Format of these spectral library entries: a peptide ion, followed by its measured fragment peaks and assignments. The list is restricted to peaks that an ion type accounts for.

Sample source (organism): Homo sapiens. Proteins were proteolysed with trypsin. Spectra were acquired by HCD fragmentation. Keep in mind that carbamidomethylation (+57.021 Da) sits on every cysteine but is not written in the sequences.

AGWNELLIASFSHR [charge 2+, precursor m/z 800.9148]
120.081, 32 imm. F
159.077, 14 int(AS)
159.092, 49 imm. W
175.119, 26 y1
216.097, 7 int(NE-CO)
244.092, 16 int(NE)
301.130, 12 int(WN)
315.144, 5 b3
399.208, 15 y3
429.189, 13 b4
541.206, 12 b5-NH3
546.275, 16 y4
558.229, 15 b5
633.308, 42 y5
654.289, 18 b6-NH3
671.315, 12 b6
704.345, 100 y6
767.369, 12 b7-NH3
784.393, 16 b7
792.406, 5 precursor-NH3 2+
817.430, 86 y7
930.515, 93 y8
1043.595, 51 y9
1172.646, 22 y10
1286.679, 12 y11
Confidence in the match: 0.99

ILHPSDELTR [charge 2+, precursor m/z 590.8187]
102.055, 3 imm. E
110.071, 100 imm. H
158.092, 3 y1-NH3
175.119, 17 y1
199.180, 16 a2
223.155, 6 int(LH-CO)
227.175, 4 b2
235.118, 9 int(HP)
251.149, 15 int(LH)
346.223, 9 b3-H2O
364.233, 47 b3
389.250, 3 y3
409.205, 8 y7 2+
468.729, 21 y8-H2O 2+
477.735, 34 y8 2+
518.292, 8 y4
633.319, 2 y5
720.350, 7 y6
799.390, 2 y7-H2O
800.380, 2 y7-NH3
817.403, 94 y7
954.462, 9 y8
Confidence in the match: 0.99

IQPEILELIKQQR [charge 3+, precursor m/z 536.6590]
175.120, 8 y1
199.109, 16 int(PE-CO)
214.155, 3 a2
225.124, 19 b2-NH3
227.104, 49 int(PE)
242.151, 33 b2
303.179, 5 y2
340.188, 33 int(PEI)
356.219, 6 int(EIL)
431.238, 16 y3
453.273, 7 int(PEIL)
456.275, 17 y11 3+
456.610, 18 y11 3+ iso1
457.775, 3 y7 2+
514.319, 10 y8 2+
542.308, 3 y4-NH3
559.334, 30 y4
564.308, 2 b5-NH3
570.862, 18 y9 2+
582.315, 10 int(PEILE)
626.376, 3 y10-H2O 2+
626.874, 4 y10-NH3 2+
635.384, 10 y10 2+
672.418, 22 y5
675.402, 6 y11-NH3 2+
683.909, 100 y11 2+
695.401, 9 int(PEILEL)
739.428, 6 y12-NH3 2+
739.927, 6 y12-NH3 2+ iso1
785.502, 22 y6
914.545, 32 y7
1027.632, 28 y8
1140.714, 12 y9
1269.758, 5 y10
Confidence in the match: 0.99

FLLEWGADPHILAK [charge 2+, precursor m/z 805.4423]
120.081, 49 imm. F
129.102, 9 y1-H2O
147.112, 14 y1
159.091, 15 imm. W
215.138, 8 int(LE-CO)
218.150, 9 y2
227.174, 9 int(LL)
233.164, 64 a2
235.118, 18 int(PH)
243.133, 24 int(LE)
261.159, 97 b2
331.234, 20 y3
348.201, 9 int(PHI)
356.218, 8 int(LLE)
374.243, 23 b3
444.316, 8 y4
461.286, 10 int(PHIL)
475.289, 11 a4
503.287, 12 b4
532.326, 13 int(PHILA)
554.302, 9 y10 2+
609.817, 10 y11-H2O 2+
678.427, 100 y6
793.451, 8 y7
864.494, 10 y8
921.515, 64 y9
1107.593, 51 y10
1236.626, 21 y11
1349.712, 12 y12
Confidence in the match: 0.99

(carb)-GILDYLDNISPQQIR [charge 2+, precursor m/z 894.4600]
136.076, 23 imm. Y
175.119, 42 y1
186.124, 11 a2
201.123, 17 int(IS)
214.119, 51 b2
226.118, 5 int(PQ)
228.134, 5 int(NI)
229.117, 12 int(LD)
288.202, 11 y2
327.203, 29 b3
342.201, 11 int(ILD)
343.160, 9 int(LDN)
392.179, 11 int(LDY)
442.228, 55 b4
605.294, 18 b5
641.372, 68 y5
728.403, 100 y6
841.479, 11 y7
955.531, 28 y8
1053.535, 4 y9-NH3
1060.521, 10 b9
1070.556, 55 y9
1183.638, 27 y10
1346.698, 14 y11
1461.731, 12 y12
Confidence in the match: 0.99